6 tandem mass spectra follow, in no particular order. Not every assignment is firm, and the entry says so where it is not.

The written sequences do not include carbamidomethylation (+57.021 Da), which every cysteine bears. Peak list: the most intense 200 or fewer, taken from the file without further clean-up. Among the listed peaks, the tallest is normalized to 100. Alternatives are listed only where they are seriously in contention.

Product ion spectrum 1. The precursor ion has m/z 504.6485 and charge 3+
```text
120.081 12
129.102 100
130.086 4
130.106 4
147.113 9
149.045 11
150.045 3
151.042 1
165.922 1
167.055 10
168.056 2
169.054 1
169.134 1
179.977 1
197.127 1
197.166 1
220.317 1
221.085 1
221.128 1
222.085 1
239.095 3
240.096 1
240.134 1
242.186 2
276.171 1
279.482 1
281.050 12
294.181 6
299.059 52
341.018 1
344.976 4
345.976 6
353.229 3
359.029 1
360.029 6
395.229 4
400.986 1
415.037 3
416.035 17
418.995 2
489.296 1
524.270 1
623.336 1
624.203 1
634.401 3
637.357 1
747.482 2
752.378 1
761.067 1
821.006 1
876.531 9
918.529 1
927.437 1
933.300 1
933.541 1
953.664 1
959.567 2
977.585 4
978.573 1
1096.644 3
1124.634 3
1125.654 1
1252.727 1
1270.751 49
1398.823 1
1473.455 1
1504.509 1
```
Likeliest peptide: IKPVRPLAIETFK (prob. 0.90)
Assigned peaks:
147.11 y1
294.18 y2
395.23 y3
524.27 y4
637.36 y5
918.53 y8
1270.75 y11
242.19 b2
129.10 y1-H2O
130.09 y1-NH3
276.17 y2-H2O
353.23 int(PVR)
634.40 int(PVRPLA)
120.08 Imm-F
130.11 y1-H2O iso1

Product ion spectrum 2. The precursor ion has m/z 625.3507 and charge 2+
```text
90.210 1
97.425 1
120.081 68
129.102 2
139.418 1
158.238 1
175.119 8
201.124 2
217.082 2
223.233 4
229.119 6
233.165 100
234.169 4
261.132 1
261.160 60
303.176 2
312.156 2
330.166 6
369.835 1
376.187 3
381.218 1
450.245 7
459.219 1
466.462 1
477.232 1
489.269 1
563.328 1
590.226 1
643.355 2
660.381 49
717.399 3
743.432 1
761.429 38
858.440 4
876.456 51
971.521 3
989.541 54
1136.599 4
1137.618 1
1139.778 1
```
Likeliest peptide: LFLDTPIFQR (prob. 0.99)
Assigned peaks:
175.12 y1
303.18 y2
450.25 y3
563.33 y4
660.38 y5
761.43 y6
381.22 y6²⁺
876.46 y7
989.54 y8
1136.60 y9
261.16 b2
489.27 b4
643.36 y5-NH3
858.44 y7-H2O
971.52 y8-H2O
233.17 a2
201.12 int(LD-CO)
217.08 int(DT)
229.12 int(LD)
312.16 int(LDT-H2O)
330.17 int(LDT)
376.19 int(FLD)
477.23 int(FLDT)
120.08 Imm-F
234.17 a2 iso1

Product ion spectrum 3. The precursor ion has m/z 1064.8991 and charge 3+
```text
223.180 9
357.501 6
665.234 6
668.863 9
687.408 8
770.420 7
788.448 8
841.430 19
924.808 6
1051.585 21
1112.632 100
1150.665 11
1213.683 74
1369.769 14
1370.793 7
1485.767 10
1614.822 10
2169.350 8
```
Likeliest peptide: KVANEIDAPLVANMIEDGVTPNLTGQELLK (prob. 0.90)
Assigned peaks:
687.41 y6
788.45 y7
1112.63 y10
1213.68 y11
1369.77 y13
770.42 b7
841.43 b8
1051.59 b10
1150.67 b11

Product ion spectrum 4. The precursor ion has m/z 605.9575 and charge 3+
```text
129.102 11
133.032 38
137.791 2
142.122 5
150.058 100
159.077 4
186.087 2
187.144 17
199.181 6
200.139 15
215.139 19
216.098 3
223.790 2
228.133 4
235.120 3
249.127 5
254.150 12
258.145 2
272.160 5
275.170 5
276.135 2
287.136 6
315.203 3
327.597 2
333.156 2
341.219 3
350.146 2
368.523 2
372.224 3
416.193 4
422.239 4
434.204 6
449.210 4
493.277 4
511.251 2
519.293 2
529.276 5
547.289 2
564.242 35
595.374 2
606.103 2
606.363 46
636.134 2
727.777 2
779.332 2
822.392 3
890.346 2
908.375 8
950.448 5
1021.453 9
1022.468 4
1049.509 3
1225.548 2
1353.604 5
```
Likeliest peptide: ITGAGFIESQPHDVDVM (prob. 0.90)
Assigned peaks:
150.06 y1
249.13 y2
215.14 b2
272.16 b3
547.29 b6
254.15 b3-H2O
529.28 b6-H2O
187.14 a2
519.29 a6
159.08 int(TG)
186.09 int(GAG)
216.10 int(SQ)
235.12 int(PH)
276.14 int(AGF)
287.14 int(TGAG)
333.16 int(GAGF)
350.15 int(PHD)
564.24 int(PHDVD)

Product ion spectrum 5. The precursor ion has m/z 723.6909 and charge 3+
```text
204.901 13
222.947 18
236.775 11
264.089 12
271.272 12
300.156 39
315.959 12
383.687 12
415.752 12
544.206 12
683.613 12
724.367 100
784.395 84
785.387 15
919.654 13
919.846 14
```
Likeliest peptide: DALIKWTNDDNVPHSATSGK (prob. 0.60)
Assigned peaks:
784.40 y8
300.16 b3

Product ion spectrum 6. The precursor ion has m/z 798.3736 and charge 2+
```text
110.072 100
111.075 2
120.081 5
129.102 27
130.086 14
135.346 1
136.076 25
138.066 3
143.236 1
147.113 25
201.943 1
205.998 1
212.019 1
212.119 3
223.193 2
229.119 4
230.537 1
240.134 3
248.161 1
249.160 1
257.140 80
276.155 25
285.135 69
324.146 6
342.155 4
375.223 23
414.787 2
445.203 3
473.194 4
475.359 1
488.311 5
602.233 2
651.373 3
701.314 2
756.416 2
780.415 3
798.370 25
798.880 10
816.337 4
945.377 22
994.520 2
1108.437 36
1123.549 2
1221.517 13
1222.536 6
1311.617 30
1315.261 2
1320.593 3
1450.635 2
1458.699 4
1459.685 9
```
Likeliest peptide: HFGMEVDEYIVEK (prob. 0.99)
Assigned peaks:
147.11 y1
276.16 y2
375.22 y3
488.31 y4
651.37 y5
780.42 y6
994.52 y8
1123.55 y9
1311.62 y11
1458.70 y12
285.14 b2
342.16 b3
473.19 b4
602.23 b5
701.31 b6
816.34 b7
945.38 b8
1108.44 b9
1221.52 b10
1320.59 b11
129.10 y1-H2O
130.09 y1-NH3
324.15 b3-H2O
257.14 a2
445.20 a4
798.37 precursor²⁺
229.12 int(EV)
110.07 Imm-H
120.08 Imm-F
136.08 Imm-Y
111.08 Imm-H iso1

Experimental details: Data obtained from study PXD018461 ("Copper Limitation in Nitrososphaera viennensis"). The sample derives from Nitrososphaera viennensis EN76. Enzyme used for proteolysis: trypsin. The measurements were made on Q Exactive Plus. Multiply charged fragments may be listed at their singly charged m/z, since the data were charge-deconvoluted.